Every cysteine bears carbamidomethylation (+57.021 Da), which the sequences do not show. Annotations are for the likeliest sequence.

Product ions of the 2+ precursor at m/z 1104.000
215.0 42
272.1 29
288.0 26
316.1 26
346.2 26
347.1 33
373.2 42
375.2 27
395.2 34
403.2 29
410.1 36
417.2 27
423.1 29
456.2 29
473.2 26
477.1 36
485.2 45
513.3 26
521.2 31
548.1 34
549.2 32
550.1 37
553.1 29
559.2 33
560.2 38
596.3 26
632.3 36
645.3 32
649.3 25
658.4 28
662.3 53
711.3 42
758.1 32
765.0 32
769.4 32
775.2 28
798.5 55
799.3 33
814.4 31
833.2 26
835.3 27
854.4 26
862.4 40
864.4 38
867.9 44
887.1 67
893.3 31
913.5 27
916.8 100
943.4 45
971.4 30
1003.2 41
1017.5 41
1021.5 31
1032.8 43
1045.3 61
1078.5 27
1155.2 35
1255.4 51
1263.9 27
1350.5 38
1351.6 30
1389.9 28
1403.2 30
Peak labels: 662.3 -> y_5+; 862.4 -> y_7+; 215.0 -> b_2+; 272.1 -> b_3+; 775.2 -> b_8-H2O+ or y_6+
Best hit: DVGVFM(+15.99)GACNYDSILLM(+15.99)NR, good
Mods: oxidation on M6 and oxidation on M17
Calculated monoisotopic mass: 2205.9857 Da
Matched intensity: 8%
Backbone bonds with an ion: 4 of 18
Protein's organism: Trichodesmium erythraeum
Stretches of unproven order: D1-V2, V4-D12, S13-I14, L15-R19

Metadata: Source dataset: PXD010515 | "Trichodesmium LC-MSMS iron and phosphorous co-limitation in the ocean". The biological material was derived from Trichodesmium erythraeum IMS101. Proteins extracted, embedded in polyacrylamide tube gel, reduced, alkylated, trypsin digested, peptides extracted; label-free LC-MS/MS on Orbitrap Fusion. The sample: strain: IMS101. Enzymatic digestion was performed using trypsin. Spectrometer: Orbitrap Fusion. Fragment masses are of low resolution, good to about 0.5 m/z.